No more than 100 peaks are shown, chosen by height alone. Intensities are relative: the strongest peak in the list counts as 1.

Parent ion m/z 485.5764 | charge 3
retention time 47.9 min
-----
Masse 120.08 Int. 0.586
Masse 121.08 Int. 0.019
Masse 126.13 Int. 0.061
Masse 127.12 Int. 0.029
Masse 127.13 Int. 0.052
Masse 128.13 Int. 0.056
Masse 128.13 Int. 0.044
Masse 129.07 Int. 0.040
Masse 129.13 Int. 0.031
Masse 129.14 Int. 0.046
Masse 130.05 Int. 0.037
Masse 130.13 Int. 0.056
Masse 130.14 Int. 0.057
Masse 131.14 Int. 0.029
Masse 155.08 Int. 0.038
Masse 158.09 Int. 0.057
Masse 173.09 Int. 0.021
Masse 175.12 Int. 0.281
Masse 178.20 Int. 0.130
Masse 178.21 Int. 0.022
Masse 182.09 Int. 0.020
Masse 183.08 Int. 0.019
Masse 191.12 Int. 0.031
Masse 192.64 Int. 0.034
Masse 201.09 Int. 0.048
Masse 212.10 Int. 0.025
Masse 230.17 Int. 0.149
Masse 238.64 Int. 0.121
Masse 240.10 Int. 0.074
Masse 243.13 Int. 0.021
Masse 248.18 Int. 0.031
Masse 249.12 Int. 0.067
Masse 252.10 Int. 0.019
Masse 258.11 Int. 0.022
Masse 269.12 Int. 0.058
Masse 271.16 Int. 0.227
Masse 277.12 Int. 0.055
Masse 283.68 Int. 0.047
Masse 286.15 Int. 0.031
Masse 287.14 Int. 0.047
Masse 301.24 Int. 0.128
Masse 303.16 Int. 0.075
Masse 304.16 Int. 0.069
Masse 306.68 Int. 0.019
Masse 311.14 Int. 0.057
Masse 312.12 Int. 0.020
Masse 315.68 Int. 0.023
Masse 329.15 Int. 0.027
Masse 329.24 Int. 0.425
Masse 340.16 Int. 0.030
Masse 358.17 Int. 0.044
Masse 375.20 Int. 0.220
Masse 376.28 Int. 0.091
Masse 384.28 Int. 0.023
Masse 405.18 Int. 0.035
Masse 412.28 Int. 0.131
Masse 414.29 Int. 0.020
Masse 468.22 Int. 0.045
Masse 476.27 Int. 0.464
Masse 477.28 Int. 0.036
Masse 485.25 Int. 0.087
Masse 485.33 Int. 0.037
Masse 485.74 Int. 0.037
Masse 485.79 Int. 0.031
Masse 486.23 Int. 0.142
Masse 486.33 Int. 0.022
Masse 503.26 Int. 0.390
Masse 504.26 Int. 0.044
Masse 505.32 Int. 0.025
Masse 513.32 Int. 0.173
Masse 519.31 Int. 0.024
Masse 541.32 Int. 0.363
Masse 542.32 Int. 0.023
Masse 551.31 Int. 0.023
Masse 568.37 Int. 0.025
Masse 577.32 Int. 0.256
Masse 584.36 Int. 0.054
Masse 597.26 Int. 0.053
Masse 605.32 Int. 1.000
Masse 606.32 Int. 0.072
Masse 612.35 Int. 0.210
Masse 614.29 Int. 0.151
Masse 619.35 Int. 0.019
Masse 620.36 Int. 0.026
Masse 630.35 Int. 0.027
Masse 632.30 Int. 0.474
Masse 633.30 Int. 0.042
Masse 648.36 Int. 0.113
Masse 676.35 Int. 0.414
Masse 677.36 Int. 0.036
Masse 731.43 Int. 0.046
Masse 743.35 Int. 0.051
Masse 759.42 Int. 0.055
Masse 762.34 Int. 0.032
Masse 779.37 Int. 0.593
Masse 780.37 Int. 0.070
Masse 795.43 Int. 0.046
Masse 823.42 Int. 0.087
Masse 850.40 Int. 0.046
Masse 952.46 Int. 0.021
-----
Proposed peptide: (+229.16)-VM(+15.99)EAFEQAER - near certain, 99%
Intensity explained: 80% | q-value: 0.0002 | Observed mass: 1453.707 Da | Order not shown by the fragments: none
Peak labels: 120.08: imm F | 121.08: imm F iso1 | 126.13: reporter | 127.12: reporter | 127.13: reporter | 128.13: reporter | 128.13: reporter | 129.13: reporter | 129.14: reporter | 130.13: reporter | 130.14: reporter | 131.14: reporter | 158.09: y1-NH3 | 173.09: int EA-CO | 175.12: y1 | 183.08: int EA-H2O | 201.09: int EA | 230.17: intact tag | 240.10: int EQ-H2O | 243.13: y4-H2O 2+ | 249.12: int FE-CO | 258.11: int EQ | 277.12: int FE | 286.15: y2-H2O | 287.14: y2-NH3 | 301.24: a1 | 304.16: y2 | 311.14: int EQA-H2O | 329.15: int EQA | 329.24: b1 | 358.17: y3-NH3 | 375.20: y3 | 405.18: int FEQ | 412.28: b2-CH4SO | 476.27: b2 | 477.28: b2 iso1 | 485.25: y4-H2O | 503.26: y4 | 504.26: y4 iso1 | 541.32: b3-CH4SO | 542.32: b3-CH4SO iso1 | 577.32: a3 | 605.32: b3 | 606.32: b3 iso1 | 612.35: b4-CH4SO | 614.29: y5-H2O | 632.30: y5 | 633.30: y5 iso1 | 648.36: a4 | 676.35: b4 | 677.36: b4 iso1 | 759.42: b5-CH4SO | 762.34: y6-NH3 | 779.37: y6 | 780.37: y6 iso1 | 795.43: a5 | 823.42: b5 | 850.40: y7 | 952.46: b6

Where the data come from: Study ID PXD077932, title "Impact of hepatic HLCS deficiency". Species sampled: Mus musculus. Sample conditions: run type: fraction series; material: liver; genotype: Hlcs floxed; time: 24 h fasted; tmt mix: eGFP-injected control and iCre-injected Hlcs liver knockout; fraction: 24. The enzyme used for digestion was trypsin. The fragmentation method was HCD, and the measurements were made on Orbitrap Fusion Lumos.